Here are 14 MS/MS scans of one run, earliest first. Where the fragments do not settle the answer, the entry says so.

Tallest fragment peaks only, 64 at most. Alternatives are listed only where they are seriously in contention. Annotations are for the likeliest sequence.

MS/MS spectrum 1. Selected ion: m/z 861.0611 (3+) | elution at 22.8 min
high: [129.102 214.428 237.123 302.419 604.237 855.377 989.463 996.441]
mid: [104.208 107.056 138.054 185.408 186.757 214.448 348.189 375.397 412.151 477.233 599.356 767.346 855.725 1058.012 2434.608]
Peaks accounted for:
237.123: a2
129.102: y1-H2O
855.377: p-NH3(3+)
604.237: b5
996.441: b16(2+)
1058.012: y17(2+)
348.189: y3
477.233: y4
Candidate: TYSDHPEKVNK[+57.0215]DDEEFIESNK
Match confidence: unlikely, 15%
Could also be: TYSDHPEK[+57.0215]VNKDDEEFIESNK, unlikely, 15%; anything else, likely, 70%

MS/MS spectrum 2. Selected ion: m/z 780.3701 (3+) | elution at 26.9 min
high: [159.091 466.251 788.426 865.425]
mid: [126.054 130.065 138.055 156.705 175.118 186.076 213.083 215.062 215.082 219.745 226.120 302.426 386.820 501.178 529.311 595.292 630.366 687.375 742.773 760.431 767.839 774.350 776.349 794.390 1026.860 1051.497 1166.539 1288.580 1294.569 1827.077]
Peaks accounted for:
788.426: b8
466.251: y3
865.425: y7
159.091: imm W
794.390: y6
776.349: y12(2+)
1288.580: b12
595.292: y4
1051.497: y8
501.178: internal PC[+57.0215]QD
175.118: y1
529.311: b5
1166.539: y9
630.366: b6
767.839: y12-NH3(2+)
687.375: b7
1294.569: y10
760.431: a8
Candidate: RATTVTGTPC[+57.0215]QDWAAQEPH[+57.0215]R
Match confidence: likely, 75%
Could also be: anything else, unlikely, 25%

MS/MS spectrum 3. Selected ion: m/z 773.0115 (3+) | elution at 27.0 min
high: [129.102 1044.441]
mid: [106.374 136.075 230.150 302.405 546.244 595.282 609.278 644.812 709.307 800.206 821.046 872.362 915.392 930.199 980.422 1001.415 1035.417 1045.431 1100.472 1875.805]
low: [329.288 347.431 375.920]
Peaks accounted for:
1044.441: y16(2+)
1001.415: y7
872.362: y6
1035.417: y16-H2O(2+)
546.244: y4
230.150: b2
709.307: y5
915.392: y14(2+)
1100.472: y8
609.278: b10(2+)
136.075: imm Y
Candidate: TKEEYGH[+57.0215]SEVVEYYC[+57.0215]NPR
Match confidence: unlikely, 30%
Could also be: TKEEYGHSE[+57.0215]VVEYYC[+57.0215]NPR, unlikely, 5%; anything else, likely, 65%

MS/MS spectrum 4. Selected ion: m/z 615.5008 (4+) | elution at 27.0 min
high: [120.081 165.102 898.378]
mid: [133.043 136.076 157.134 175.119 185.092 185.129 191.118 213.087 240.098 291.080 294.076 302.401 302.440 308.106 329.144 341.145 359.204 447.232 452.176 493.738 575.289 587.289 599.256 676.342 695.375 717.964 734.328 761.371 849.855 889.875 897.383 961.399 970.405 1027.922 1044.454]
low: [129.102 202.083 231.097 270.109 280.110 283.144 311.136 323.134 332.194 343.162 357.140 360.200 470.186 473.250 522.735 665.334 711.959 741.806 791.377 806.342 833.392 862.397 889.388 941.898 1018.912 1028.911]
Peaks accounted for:
898.378: y14(2+)
120.081: imm F
970.405: y16(2+)
1027.922: y17(2+)
308.106: b2
213.087: internal PD
717.964: y18(3+)
175.119: y1
849.855: y13(2+)
185.092: internal SP
133.043: imm C(cam)
961.399: y16-H2O(2+)
329.144: internal GSPS
676.342: y5
599.256: y14(3+)
889.875: y14-NH3(2+)
357.140: internal PDGS
791.377: y6
280.110: a2
889.388: y14-H2O(2+)
862.397: y7
1018.912: y17-H2O(2+)
806.342: y12(2+)
941.898: y15(2+)
741.806: y11(2+)
270.109: internal PDG
Candidate: FC[+57.0215]PDGSPSEC[+57.0215]H[+57.0215]EHADC[+57.0215]VLER
Match confidence: unlikely, 35%
Could also be: FC[+57.0215]PDGSPSEC[+57.0215]HEH[+57.0215]ADC[+57.0215]VLER, unlikely, 35%; FC[+57.0215]PDGSPSEC[+57.0215]HE[+57.0215]HADC[+57.0215]VLER, unlikely, 5%; anything else, unlikely, 25%

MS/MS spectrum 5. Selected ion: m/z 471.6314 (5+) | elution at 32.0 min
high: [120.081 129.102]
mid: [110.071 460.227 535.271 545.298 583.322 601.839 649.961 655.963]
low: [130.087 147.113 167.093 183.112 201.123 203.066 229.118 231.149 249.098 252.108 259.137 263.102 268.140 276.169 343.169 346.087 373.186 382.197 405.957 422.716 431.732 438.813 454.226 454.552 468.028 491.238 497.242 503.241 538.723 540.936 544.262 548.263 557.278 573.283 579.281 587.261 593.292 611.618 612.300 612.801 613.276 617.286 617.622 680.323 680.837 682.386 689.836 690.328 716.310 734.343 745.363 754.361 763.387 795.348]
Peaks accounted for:
129.102: y1-H2O
120.081: imm F
110.071: imm H
655.963: y17(3+)
460.227: y12(3+)
535.271: y4
745.363: y6-H2O
763.387: y6
276.169: b2
617.622: y16(3+)
734.343: b6
201.123: internal LD-CO
612.801: y11-NH3(2+)
557.278: y10(2+)
579.281: y15(3+)
548.263: b9-H2O(2+)
346.087: internal DDD
689.836: y12(2+)
268.140: y4(2+)
229.118: internal LD
147.113: y1
503.241: y13(3+)
468.028: p-H2O(5+)
754.361: y13(2+)
373.186: y6-H2O(2+)
431.732: y7(2+)
382.197: y6(2+)
540.936: y14(3+)
680.837: y12-H2O(2+)
130.087: y1-NH3
252.108: internal GH[+57.0215]
Candidate: FKLDDDLEHQGGHVLDHGH[+57.0215]K
Match confidence: unlikely, 35%
Could also be: FKLDDDLEHQGGHVLDH[+57.0215]GHK, unlikely, 35%; anything else, unlikely, 30%

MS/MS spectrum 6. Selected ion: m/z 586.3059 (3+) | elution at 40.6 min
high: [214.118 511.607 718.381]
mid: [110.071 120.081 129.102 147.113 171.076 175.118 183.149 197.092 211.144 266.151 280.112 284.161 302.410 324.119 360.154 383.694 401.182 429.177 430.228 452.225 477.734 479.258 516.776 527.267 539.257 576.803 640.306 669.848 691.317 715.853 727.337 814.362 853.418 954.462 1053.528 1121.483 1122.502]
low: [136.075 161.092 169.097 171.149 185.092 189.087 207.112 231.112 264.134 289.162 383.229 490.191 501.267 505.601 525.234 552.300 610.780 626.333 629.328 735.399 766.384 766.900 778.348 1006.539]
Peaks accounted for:
214.118: b2
715.853: y11(2+)
175.118: y1
1121.483: y8
197.092: b2-NH3
610.780: y9(2+)
Candidate: VNIPLVTNEEC[+57.0215]QK[+57.0215]R
Match confidence: unlikely, 30%
Could also be: anything else, likely, 70%

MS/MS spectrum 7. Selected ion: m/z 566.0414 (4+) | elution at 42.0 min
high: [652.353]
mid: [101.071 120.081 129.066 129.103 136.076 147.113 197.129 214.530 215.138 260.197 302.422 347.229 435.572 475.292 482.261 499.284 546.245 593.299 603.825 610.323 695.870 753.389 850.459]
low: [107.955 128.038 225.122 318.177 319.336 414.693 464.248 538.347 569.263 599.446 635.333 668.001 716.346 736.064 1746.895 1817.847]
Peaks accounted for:
652.353: y11(2+)
129.103: y1-H2O
147.113: y1
603.825: y10(2+)
120.081: imm F
610.323: b5-H2O
347.229: y3
101.071: imm Q
695.870: y12(2+)
850.459: y7
215.138: a2
475.292: y4
482.261: b4-H2O
260.197: y2
753.389: y13(2+)
499.284: internal LKEQ
225.122: b2-H2O
464.248: y12(3+)
Candidate: ELKEQQDSPGNK[+57.0215]DFLQSLK
Match confidence: likely, 70%
Could also be: anything else, unlikely, 30%

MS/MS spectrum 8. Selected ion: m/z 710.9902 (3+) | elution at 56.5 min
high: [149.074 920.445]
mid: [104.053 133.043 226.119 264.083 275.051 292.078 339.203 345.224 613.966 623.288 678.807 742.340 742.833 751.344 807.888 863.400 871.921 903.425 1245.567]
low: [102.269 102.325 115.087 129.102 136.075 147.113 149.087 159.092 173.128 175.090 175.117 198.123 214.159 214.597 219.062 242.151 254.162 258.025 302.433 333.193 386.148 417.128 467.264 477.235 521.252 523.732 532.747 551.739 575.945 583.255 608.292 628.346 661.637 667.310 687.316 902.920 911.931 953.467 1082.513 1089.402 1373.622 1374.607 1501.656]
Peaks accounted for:
920.445: y15(2+)
613.966: y15(3+)
807.888: y13(2+)
226.119: internal PQ
292.078: b2
104.053: imm M
742.833: y12-NH3(2+)
863.400: y14-NH3(2+)
751.344: y12(2+)
264.083: a2
133.043: imm C(cam)
871.921: y14(2+)
623.288: y10(2+)
678.807: y11-NH3(2+)
339.203: internal PQL
345.224: y3
742.340: y12-H2O(2+)
1245.567: y10
477.235: y8(2+)
667.310: y16(3+)
198.123: internal PQ-CO
1373.622: y11
1082.513: y9
911.931: y15-NH3(2+)
953.467: y8
175.117: y1
687.316: y11(2+)
628.346: y6
386.148: internal C[+57.0215]PQ
136.075: imm Y
532.747: y9-H2O(2+)
467.264: internal PQLQ
242.151: internal QL
Candidate: MC[+57.0215]PQLQQYEMH[+57.0215]GPEGLR
Match confidence: possible, 50%
Could also be: MC[+57.0215]PQLQQYEM[+57.0215]HGPEGLR, unlikely, 15%; MC[+57.0215]PQLQQYEMHGPE[+57.0215]GLR, unlikely, 5%; anything else, unlikely, 30%

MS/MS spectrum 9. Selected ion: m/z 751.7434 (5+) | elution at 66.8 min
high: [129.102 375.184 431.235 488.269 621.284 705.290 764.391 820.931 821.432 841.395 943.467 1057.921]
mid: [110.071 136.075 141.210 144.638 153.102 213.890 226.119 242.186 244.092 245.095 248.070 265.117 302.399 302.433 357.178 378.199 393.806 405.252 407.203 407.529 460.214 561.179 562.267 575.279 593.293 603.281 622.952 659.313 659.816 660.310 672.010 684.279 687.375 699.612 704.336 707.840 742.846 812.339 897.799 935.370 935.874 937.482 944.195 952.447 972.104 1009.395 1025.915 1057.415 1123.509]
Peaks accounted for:
764.391: b15(2+)
1057.921: y19(2+)
841.395: b8
821.432: b16(2+) iso1
375.184: b11(3+)
820.931: b16(2+)
431.235: y4
935.874: y17(2+)
1025.915: y19-CH4SO(2+)
562.267: b11(2+)
704.336: y7
952.447: y9
244.092: internal N[+0.9840]GA
812.339: y15(2+)
707.840: b14(2+)
1009.395: y18(2+)
407.529: b12(3+)
1123.509: b11
972.104: y27(3+)
659.313: b13(2+)
110.071: imm H
405.252: internal PPLP
Candidate: DHSHGPPLPQGPPPLLPM[+15.9949]SC[+57.0215]SSC[+57.0215]Q[+0.9840]HATFGTN[+0.9840]GAQR
Match confidence: likely, 80%
Could also be: anything else, unlikely, 20%

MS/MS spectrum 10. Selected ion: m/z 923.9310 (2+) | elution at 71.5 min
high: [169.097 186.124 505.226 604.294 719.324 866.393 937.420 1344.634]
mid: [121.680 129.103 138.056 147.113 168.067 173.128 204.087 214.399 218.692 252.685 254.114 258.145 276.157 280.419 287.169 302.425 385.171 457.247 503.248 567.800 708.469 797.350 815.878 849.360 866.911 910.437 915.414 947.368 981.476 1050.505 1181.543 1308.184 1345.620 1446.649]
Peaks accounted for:
937.420: y8
505.226: y4
604.294: y5
866.393: y7
1344.634: y11
719.324: y6
1181.543: y10
1050.505: y9
797.350: b6
385.171: b3-NH3
503.248: b4
910.437: b7
815.878: y13(2+)
258.145: y2-H2O
129.103: y1-H2O
276.157: y2
915.414: p-NH3(2+)
981.476: b8
147.113: y1
849.360: y7-NH3
Candidate: DTK[+57.0215]TYMLAFDVNDEK
Match confidence: likely, 65%
Could also be: D[+57.0215]TKTYMLAFDVNDEK, unlikely, 5%; anything else, unlikely, 30%

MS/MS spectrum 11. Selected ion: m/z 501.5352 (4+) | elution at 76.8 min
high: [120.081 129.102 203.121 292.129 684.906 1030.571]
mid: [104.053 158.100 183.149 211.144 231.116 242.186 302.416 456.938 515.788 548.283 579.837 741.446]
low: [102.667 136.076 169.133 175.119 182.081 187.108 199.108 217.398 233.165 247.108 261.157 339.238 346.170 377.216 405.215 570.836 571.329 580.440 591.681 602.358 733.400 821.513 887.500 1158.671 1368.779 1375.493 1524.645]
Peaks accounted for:
203.121: a2
1030.571: y8
684.906: y11(2+)
120.081: imm F
292.129: internal SGF
579.837: y9(2+)
104.053: imm M
456.938: y11(3+)
515.788: y8(2+)
183.149: internal IP-CO
211.144: internal IP
231.116: b2
548.283: y4
741.446: y12(2+)
242.186: internal LK
339.238: internal PLK
175.119: y1
733.400: y5
1158.671: y9
187.108: internal VS
233.165: internal FI-CO
591.681: y15(3+)
405.215: internal SGFI
570.836: y9-H2O(2+)
571.329: y9-NH3(2+)
199.108: internal PT
261.157: internal FI
Candidate: MVSGFIPLKPTVK[+57.0215]MLER
Match confidence: likely, 75%
Could also be: anything else, unlikely, 25%

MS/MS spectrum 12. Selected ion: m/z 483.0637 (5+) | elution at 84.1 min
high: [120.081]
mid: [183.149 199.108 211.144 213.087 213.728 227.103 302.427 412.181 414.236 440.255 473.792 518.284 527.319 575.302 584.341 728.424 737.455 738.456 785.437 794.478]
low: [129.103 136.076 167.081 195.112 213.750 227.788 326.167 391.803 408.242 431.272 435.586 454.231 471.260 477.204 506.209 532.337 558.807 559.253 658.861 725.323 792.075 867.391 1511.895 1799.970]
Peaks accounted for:
120.081: imm F
527.319: b5
737.455: b7
575.302: y4
785.437: y6
414.236: b4
199.108: b4-NH3(2+)
412.181: internal PEAN
559.253: internal PEANF
129.103: y1-H2O
558.807: y9(2+)
Candidate: KGEVLPLPEANFPSFPLPH[+57.0215]HK
Match confidence: unlikely, 20%
Could also be: KGEVLPLPEANFPSFPLPHH[+57.0215]K, unlikely, 20%; anything else, possible, 60%

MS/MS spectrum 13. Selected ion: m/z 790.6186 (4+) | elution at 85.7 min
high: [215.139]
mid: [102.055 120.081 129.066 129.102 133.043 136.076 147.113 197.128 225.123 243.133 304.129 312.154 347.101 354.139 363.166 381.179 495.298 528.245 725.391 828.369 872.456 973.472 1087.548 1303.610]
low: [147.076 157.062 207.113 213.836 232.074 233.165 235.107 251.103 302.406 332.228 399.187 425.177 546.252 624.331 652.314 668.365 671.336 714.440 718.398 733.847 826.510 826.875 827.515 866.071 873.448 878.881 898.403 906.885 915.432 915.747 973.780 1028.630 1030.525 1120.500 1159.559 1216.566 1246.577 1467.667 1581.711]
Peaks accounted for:
215.139: a2
136.076: imm Y
120.081: imm F
243.133: b2
225.123: b2-H2O
347.101: internal C[+57.0215]AD
872.456: y6
725.391: y5
312.154: b3-H2O
1087.548: y8
363.166: internal NTF
133.043: imm C(cam)
495.298: y3
102.055: a1
129.102: y1-H2O
1303.610: y10
828.369: y20(3+)
147.113: y1
1216.566: y9
826.875: y13(2+)
624.331: y4
251.103: internal YS
906.885: y14(2+)
207.113: internal SF-CO
332.228: y2
235.107: internal SF
866.071: y21(3+)
733.847: y11(2+)
652.314: y10(2+)
232.074: internal C[+57.0215]A
1120.500: y18(2+)
399.187: b4-H2O
546.252: b5-H2O
1581.711: y12
Candidate: ELSSFIDKGQELC[+57.0215]ADYSENTFTEYK[+57.0215]K
Match confidence: probable, 90%
Elemental formula: C138H207N33O50S
Calculated monoisotopic mass: 3158.4390 Da
Organism: Homo sapiens

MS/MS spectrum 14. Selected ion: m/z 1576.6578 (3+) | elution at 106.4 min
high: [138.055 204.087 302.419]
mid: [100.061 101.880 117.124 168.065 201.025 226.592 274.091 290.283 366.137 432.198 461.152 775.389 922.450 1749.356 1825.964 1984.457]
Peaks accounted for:
775.389: y6
432.198: y3
922.450: y7
461.152: b4
Candidate: DEDTLQDPAPLEC[+57.0215]GQGFSQQEN[+0.9840]GHC[+57.0215]MDTNEC[+57.0215]IQFPFVC[+57.0215]PR
Match confidence: unlikely, 35%
Could also be: DEDTLQDPAPLEC[+57.0215]GQGFSQQENGHC[+57.0215]MDTN[+0.9840]EC[+57.0215]IQFPFVC[+57.0215]PR, unlikely, 10%; anything else, possible, 55%

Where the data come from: Sampled organism(s): Homo sapiens. Experimental condition: material: synovial fluid; clinical group: knee osteoarthritis. Digestion of the proteins employed trypsin. The instrument was Q Exactive HF-X, and the fragmentation method was HCD.